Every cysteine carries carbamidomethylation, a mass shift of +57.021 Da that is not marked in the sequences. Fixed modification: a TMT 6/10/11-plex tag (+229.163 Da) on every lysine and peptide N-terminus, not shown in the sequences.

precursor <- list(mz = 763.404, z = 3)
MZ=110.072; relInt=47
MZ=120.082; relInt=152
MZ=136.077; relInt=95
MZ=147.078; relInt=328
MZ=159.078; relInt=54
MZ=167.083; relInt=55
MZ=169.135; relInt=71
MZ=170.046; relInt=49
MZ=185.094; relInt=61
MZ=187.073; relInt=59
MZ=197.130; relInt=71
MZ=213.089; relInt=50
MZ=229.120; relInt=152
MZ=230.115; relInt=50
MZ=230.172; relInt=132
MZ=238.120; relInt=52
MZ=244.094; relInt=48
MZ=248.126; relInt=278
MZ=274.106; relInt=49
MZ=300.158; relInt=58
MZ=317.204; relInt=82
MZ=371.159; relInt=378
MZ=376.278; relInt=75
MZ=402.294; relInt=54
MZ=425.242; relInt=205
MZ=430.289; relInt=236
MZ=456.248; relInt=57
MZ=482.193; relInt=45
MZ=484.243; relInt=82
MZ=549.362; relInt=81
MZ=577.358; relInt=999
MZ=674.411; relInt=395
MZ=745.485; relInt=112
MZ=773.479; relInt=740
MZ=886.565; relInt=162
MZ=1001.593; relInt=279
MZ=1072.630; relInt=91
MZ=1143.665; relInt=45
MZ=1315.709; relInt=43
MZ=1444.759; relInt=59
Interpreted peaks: 120.082 = Imm-F, 147.078 = y1, 159.078 = internal SA, 167.083 = internal PS-H2O, 169.135 = internal PV-CO, 185.094 = internal PS, 187.073 = internal DA, 197.130 = internal PV, 229.120 = internal ID, 230.115 = y2-H2O, 230.172 = intact tag, 244.094 = internal AGD, 248.126 = y2, 274.106 = internal SAD, 300.158 = internal IDA, 317.204 = b1, 371.159 = internal PSAD, 402.294 = a2, 425.242 = internal PVID, 430.289 = b2, 484.243 = internal PSADL, 549.362 = a3, 577.358 = b3, 674.411 = b4, 745.485 = a5, 773.479 = b5, 886.565 = b6, 1001.593 = b7, 1072.630 = b8, 1143.665 = b9, 1315.709 = b11, 1444.759 = b12
What it could be:
1. SLFPVIDAAGDEPSADLLTQ (confidence 0.50)
2. SIFPVIDAAGDEPSADLLTQ (confidence 0.50)
Measured neutral mass: 2287.190 Da

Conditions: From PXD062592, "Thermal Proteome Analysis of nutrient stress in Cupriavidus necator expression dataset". Sampled organism(s): Cupriavidus necator H16. Conditions of this sample: strain: H16; material: cells. Peptides were generated by digestion with trypsin. Measured on Q Exactive. Fragment m/z values are singly charged equivalents where a charge could be assigned, and as recorded otherwise.